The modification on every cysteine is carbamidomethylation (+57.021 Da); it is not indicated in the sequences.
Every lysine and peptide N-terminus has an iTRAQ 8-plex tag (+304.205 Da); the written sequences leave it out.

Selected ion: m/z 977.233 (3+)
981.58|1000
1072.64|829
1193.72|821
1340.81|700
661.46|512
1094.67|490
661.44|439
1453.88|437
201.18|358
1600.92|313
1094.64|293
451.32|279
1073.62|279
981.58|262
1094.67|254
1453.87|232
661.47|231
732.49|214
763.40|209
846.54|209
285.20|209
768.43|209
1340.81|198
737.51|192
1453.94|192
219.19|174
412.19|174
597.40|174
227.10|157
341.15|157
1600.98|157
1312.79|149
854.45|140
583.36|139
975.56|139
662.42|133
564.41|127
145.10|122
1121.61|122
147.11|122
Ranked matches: {"KEDLVFIFWAPENAPLK": "very high, 99%"}
PTMs: only the fixed ones
Calculated monoisotopic mass: 2928.6881 Da
Explained intensity: 46%
Backbone bonds with an ion: 14 of 16
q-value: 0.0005
Protein match: Cofilin-1 (Cfl1, P18760)
Taxon: Mus musculus
Assigned peaks: internal-PE 227.10, y1 451.32, y2 564.41, y3 661.46, y4 732.49, b1 737.51, y5 846.54, y6 975.56, b3 981.58, y7 1072.64, b4 1094.67, b5 1193.72, b6 1340.81, b7 1453.88, b8 1600.98

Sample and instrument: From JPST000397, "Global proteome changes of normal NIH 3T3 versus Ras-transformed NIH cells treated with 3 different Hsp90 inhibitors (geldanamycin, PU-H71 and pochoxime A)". Origin (species): Mus musculus. Sample conditions: material: cultured fibroblast cells; time: 24 h treatment; medium: DMEM with 10% fetal bovine serum; mixed in run: normal NIH-3T3 and Ras-transformed NIH-3T3 cells treated with vehicle (DMSO), geldanamycin, PU-H71 or pochoxime A. Proteins were digested with trypsin. Analysis was carried out on TripleTOF 5600.